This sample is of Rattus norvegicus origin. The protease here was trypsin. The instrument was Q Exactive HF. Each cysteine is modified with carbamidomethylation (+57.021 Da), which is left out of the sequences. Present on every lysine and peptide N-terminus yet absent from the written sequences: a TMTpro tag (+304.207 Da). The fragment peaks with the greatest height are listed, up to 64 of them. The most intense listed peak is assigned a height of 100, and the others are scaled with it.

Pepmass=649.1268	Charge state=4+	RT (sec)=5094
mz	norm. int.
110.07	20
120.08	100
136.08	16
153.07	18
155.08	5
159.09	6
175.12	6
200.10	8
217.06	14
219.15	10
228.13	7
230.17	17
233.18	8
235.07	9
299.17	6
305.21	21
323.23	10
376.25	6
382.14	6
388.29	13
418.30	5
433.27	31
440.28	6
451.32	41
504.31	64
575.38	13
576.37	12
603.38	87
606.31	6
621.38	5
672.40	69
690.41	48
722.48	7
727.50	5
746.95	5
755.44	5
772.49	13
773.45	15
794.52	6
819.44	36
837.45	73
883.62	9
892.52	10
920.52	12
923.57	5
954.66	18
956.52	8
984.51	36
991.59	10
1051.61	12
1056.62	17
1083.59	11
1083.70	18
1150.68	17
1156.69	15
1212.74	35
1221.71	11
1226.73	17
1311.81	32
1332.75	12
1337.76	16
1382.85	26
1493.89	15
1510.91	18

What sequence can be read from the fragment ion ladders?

The precursor at m/z 649.1268, charge 4+, has a neutral mass of 2592.478 Da.

The y ions, taken from the C-terminus, build up from water plus a proton (19.018):
y1 451.32: +432.30 = K(+304.21)
y2 883.62: +432.30 = K(+304.21)
y3 954.66: +71.04 = A
y4 1083.70: +129.04 = E
y5 1212.74: +129.04 = E
y6 1311.81: +99.07 = V
y7 1382.85: +71.04 = A
y8 1510.91: +128.06 = Q
The last y ion falls 1082.58 short of MH+, which corresponds to a stretch that the mass alone does not identify

b series from the N-terminal end, starting value H+ (1.007):
b1 433.27: +432.26 = Q with the terminal +304.21
b2 504.31: +71.04 = A
b3 603.38: +99.07 = V
b4 690.41: +87.03 = S
b5 837.45: +147.04 = M(+15.99)
b6 984.51: +147.06 = F
b7 1083.59: +99.08 = V

QAVSM(+15.99)FVQAVEEAKK matches; calculated mass 2592.477 Da.

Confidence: 99%
Fragment ions: 120.08 = Imm-F | 200.10 = internal QA | 217.06 = internal SM(+15.99)-18 | 228.13 = internal VQ | 235.07 = internal SM(+15.99) | 299.17 = internal VQA | 305.21 = whole tag | 382.14 = internal SM(+15.99)F | 433.27 = b1 | 451.32 = y1 | 504.31 = b2 | 575.38 = a3 | 603.38 = b3 | 672.40 = b4-18 | 690.41 = b4 | 746.95 = y8-18^2 | 773.45 = b5-64 | 819.44 = b5-18 | 837.45 = b5 | 883.62 = y2 | 920.52 = b6-64 | 954.66 = y3 | 956.52 = a6 | 984.51 = b6 | 1083.59 = b7 | 1083.70 = y4 | 1212.74 = y5 | 1311.81 = y6 | 1382.85 = y7 | 1493.89 = y8-17 | 1510.91 = y8